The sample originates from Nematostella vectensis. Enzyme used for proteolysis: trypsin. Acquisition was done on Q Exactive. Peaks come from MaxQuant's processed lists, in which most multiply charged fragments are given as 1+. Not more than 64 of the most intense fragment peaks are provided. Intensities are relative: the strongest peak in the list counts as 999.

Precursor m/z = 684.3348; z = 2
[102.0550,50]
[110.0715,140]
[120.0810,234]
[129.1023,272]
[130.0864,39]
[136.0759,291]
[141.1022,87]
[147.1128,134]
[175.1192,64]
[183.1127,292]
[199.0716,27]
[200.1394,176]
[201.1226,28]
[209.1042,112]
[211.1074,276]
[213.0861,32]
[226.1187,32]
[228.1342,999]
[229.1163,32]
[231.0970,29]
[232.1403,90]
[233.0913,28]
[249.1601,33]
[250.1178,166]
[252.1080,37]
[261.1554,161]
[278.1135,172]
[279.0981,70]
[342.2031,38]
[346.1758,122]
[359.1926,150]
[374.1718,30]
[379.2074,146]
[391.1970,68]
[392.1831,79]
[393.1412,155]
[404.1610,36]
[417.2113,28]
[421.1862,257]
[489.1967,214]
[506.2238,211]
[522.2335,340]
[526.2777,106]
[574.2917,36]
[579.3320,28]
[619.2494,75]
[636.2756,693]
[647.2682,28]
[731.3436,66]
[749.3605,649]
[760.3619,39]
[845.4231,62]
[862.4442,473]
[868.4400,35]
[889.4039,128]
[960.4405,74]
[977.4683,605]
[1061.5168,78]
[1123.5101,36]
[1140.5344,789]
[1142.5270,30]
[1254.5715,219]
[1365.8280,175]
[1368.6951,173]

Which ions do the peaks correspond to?
129.1023: y1-H2O, 130.0864: y1-NH3, 136.0759: imm. Y, 147.1128: y1, 200.1394: a2, 201.1226: internal DL-CO, 211.1074: b2-NH3, 228.1342: b2, 229.1163: internal DL, 250.1178: internal NY-CO, 261.1554: y2, 278.1135: internal NY, 279.0981: internal YD, 342.2031: internal DLL, 374.1718: b3-NH3, 391.1970: b3, 392.1831: internal YDL, 393.1412: internal NYD, 404.1610: y3-NH3, 421.1862: y3, 489.1967: b4-NH3, 506.2238: b4, 522.2335: y4, 619.2494: y5-NH3, 636.2756: y5, 731.3436: y6-H2O, 749.3605: y6, 845.4231: y7-NH3, 862.4442: y7, 960.4405: y8-NH3, 977.4683: y8, 1123.5101: y9-NH3, 1140.5344: y9, 1254.5715: y10

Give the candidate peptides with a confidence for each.
1) INYDLLNTC(+57.02)NK | 99%

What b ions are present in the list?
b2, b3 and b4.

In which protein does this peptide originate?
Glutamate--cysteine ligase (NEMVEDRAFT_v1g180776, A7RQE0), residues 604 to 614.

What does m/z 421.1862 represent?
The ion y3 accounts for m/z 421.1862: the last 3 residues (CNK), charge 1+.